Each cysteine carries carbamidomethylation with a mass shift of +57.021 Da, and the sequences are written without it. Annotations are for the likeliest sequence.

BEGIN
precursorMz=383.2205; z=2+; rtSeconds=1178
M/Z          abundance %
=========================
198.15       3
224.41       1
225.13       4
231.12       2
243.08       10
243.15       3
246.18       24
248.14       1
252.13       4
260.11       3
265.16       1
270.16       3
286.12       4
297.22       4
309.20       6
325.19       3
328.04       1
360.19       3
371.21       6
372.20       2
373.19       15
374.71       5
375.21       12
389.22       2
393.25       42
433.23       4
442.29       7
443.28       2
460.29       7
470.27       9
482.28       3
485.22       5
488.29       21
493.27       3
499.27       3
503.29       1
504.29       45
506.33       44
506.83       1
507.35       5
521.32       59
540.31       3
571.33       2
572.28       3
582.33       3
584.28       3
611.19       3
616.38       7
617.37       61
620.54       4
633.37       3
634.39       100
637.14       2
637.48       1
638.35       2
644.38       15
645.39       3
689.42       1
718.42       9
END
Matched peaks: [(246.18, "y2"), (393.25, "y3"), (521.32, "y5"), (634.39, "y6"), (373.19, "b4"), (504.29, "y5-NH3"), (617.37, "y6-NH3"), (374.71, "p-NH3²⁺")]
Plausible peptides:
  MLAGFVK - 0.65

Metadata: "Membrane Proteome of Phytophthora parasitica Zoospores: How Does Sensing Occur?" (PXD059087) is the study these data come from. The sample was obtained from Phytophthora nicotianae. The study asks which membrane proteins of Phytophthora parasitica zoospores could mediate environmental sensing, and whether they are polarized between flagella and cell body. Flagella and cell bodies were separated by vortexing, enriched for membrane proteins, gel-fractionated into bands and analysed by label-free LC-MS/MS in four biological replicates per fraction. Conditions of this sample: material: zoospore cell body membrane fraction; time: zoospore stage; medium: V8 liquid medium, then 2% water agar for 7 days, zoospores released in water; extract: membrane-enriched (Mem-PER), SDS-PAGE gel band in-gel tryptic digest. The proteins had been digested by trypsin. Acquired on timsTOF Pro.